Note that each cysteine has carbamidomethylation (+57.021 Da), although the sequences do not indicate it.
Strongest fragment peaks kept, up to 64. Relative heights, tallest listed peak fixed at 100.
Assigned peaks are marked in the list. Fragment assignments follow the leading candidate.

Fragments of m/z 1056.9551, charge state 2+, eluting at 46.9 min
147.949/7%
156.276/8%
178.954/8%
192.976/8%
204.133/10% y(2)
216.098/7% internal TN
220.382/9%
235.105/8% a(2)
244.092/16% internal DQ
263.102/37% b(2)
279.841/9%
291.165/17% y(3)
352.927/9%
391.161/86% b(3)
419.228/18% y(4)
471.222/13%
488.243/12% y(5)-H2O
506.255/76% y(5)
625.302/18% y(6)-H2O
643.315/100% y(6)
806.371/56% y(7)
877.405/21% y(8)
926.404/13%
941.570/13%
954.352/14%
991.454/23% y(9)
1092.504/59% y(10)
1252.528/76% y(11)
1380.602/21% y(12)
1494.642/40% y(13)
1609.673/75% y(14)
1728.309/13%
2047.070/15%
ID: FDQIDNQCTNAYHSQSGK
Confidence: 0.99
Modifications: only the fixed ones
Formula: C87H129N27O33S
Calculated mass: 2111.8967 Da
Cleavages seen: 15 of 17
Observed mass: 2111.896 Da
Residues whose order the peaks leave open: F1-D2, G17-K18

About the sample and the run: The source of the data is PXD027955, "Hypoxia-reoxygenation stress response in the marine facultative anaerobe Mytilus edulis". organism=Mytilus edulis. The sample: material: digestive gland mitochondria; extract: phosphoprotein enrichment; treatment: normoxic control. Protein digestion was performed with trypsin. Spectra were acquired on Q Exactive.